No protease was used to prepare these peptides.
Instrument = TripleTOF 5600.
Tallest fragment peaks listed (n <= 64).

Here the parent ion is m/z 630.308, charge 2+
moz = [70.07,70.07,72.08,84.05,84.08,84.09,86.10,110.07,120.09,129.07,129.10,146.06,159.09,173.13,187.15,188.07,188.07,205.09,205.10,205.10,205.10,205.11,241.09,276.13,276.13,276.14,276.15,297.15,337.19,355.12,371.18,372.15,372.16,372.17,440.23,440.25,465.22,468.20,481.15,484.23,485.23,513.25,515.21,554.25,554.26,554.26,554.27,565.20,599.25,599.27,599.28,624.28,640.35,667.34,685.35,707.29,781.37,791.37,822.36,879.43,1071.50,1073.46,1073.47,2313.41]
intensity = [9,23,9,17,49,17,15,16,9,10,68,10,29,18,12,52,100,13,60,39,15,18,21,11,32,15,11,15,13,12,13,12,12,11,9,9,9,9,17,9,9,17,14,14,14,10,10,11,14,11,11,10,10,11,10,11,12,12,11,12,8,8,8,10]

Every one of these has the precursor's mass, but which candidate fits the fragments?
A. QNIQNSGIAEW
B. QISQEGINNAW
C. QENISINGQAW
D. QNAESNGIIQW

QENISINGQAW, option C.

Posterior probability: 0.99
Annotated peaks:
86.10,Imm-L/I
159.09,Imm-W
205.10,y(1)
276.13,y(2)
355.12,b(3)-NH3
372.15,b(3)
468.20,b(4)-NH3
485.23,b(4)
554.26,b(5)-H2O
667.34,b(6)-H2O
685.35,b(6)
781.37,b(7)-H2O